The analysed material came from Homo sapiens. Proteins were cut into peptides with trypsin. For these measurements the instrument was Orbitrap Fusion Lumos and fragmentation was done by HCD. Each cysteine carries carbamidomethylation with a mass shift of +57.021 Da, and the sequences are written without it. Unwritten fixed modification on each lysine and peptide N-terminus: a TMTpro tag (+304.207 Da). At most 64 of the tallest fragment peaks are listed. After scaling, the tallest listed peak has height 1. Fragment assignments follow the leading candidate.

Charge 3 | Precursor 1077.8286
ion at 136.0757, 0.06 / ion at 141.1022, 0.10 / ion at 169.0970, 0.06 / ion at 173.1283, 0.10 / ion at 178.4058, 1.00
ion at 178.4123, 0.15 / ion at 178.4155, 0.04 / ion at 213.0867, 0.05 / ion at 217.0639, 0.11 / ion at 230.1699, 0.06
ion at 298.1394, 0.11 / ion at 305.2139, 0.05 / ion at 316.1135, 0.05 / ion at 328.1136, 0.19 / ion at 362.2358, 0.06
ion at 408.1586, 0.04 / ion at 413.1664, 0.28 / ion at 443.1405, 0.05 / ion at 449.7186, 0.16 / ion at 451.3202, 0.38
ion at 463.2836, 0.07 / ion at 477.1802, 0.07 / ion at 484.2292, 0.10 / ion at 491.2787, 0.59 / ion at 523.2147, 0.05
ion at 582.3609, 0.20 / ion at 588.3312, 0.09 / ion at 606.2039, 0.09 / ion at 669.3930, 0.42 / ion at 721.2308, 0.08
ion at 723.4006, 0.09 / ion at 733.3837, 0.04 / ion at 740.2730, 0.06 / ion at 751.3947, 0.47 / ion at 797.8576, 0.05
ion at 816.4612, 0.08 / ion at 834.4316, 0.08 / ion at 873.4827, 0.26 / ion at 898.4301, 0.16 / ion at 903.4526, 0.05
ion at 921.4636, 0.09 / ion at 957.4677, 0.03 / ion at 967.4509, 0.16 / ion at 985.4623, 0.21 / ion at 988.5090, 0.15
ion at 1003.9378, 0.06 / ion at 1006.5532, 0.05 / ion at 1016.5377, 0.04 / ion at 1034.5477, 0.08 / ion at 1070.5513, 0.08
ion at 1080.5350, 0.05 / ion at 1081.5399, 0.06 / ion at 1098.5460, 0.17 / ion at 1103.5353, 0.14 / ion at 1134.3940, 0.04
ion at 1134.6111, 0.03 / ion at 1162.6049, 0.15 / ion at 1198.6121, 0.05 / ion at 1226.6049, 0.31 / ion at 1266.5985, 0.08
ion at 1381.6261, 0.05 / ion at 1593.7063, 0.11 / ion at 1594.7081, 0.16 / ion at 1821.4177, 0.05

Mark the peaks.
451.3202	y1
582.3609	y2
669.3930	y3
816.4612	y4
873.4827	y5
988.5090	y6
1103.5353	y7
1266.5985	y8
1381.6261	y9
1593.7063	y11
362.2358	b1
491.2787	b2
588.3312	b3
751.3947	b4
898.4301	b5
985.4623	b6
1098.5460	b7
1226.6049	b8
733.3837	b4-H2O
834.4316	b5-CH4SO
921.4636	b6-CH4SO
967.4509	b6-H2O
1034.5477	b7-CH4SO
1080.5350	b7-H2O
1162.6049	b8-CH4SO
463.2836	a2
723.4006	a4
957.4677	a6
1070.5513	a7
1198.6121	a8
141.1022	internal PA-CO
169.0970	internal PA
213.0867	internal DP
298.1394	internal PAE
316.1135	internal AED
328.1136	internal DPD
408.1586	internal PYM[Oxidation]
413.1664	internal PAED
443.1405	internal DPDD
606.2039	internal PDDYD
721.2308	internal PDDYDD
136.0757	imm. Y
305.2139	whole tag
1081.5399	b7-H2O M+1
1594.7081	y11 M+1

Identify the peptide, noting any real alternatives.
{"GEPYM[Oxidation]SIQPAEDPDDYDDGFSMK": 0.99}

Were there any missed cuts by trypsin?
No site was missed.

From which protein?
SWI/SNF-related matrix-associated actin-dependent regulator of chromatin subfamily E member 1 (SMARCE1, Q969G3), residues 167 to 189.